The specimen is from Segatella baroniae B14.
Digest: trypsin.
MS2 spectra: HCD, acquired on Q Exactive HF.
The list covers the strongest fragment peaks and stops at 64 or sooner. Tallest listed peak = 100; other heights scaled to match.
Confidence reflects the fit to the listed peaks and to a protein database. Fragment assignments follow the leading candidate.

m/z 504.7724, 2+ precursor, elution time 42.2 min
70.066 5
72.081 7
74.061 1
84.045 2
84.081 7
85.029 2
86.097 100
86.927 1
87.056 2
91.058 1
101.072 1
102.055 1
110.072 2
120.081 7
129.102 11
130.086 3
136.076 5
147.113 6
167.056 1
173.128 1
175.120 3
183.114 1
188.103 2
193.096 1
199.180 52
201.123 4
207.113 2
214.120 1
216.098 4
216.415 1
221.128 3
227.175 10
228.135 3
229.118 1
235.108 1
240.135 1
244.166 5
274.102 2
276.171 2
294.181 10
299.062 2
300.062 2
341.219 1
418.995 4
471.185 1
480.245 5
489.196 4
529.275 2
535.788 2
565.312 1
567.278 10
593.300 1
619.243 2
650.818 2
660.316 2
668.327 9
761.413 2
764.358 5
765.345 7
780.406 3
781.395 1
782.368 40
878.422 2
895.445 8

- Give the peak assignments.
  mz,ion
147.113,y1 +K
294.181,y2 +F
480.245,y4 +GE
567.278,y5 +S
668.327,y6 +T
782.368,y7 +N
895.445,y8 +I
227.175,b2 +II
341.219,b3 +N
129.102,y1-H2O
130.086,y1-NH3
276.171,y2-H2O
764.358,y7-H2O
765.345,y7-NH3
878.422,y8-NH3
199.180,a2
188.103,int NT-CO
216.098,int NT
228.135,int IN
274.102,int SGE
74.061,imm T
84.045,imm E-H2O
84.081,imm K-NH3
86.097,imm L/I
87.056,imm N
102.055,imm E
120.081,imm F

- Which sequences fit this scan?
  1) IINTSGEFK, probability 99%